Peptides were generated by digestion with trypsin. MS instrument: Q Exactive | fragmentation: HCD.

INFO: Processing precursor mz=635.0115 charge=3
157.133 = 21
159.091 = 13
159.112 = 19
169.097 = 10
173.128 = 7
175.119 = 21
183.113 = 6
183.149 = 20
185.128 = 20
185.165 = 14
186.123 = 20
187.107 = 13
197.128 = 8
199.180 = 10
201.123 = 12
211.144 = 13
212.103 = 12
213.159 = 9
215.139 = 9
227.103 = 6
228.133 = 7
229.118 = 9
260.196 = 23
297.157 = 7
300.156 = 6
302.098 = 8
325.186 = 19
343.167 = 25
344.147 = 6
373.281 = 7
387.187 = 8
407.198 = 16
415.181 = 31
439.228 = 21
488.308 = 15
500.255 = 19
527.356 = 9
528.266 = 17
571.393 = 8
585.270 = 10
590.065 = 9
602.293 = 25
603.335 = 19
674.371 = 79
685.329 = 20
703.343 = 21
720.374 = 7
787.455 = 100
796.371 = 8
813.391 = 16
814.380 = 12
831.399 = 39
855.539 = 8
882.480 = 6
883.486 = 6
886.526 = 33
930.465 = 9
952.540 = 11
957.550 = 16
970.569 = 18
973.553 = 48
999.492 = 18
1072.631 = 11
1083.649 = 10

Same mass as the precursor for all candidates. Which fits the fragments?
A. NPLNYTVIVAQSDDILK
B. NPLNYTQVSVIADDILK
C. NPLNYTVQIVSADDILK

Answer: B (NPLNYTQVSVIADDILK).

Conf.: fairly high
Labelled peaks: 157.13 int(IA-CO), 159.11 int(VS-CO), 169.10 int(VS-H2O), 183.15 int(PL-CO), 185.13 int(IA), 185.17 int(VI-CO), 187.11 int(VS), 201.12 int(DI-CO), 211.14 int(PL), 212.10 b2, 213.16 int(VI), 228.13 int(LN), 229.12 int(DI), 260.20 y2, 300.16 int(IAD), 302.10 int(ADD), 325.19 b3, 344.15 int(DDI), 373.28 y3, 415.18 int(IADD), 439.23 b4, 488.31 y4, 585.27 b5-NH3, 602.29 b5, 603.34 y5, 674.37 y6, 685.33 b6-H2O, 703.34 b6, 787.46 y7, 813.39 b7-H2O, 831.40 b7, 886.53 y8, 930.47 b8, 973.55 y9, 999.49 b9-H2O, 1072.63 y10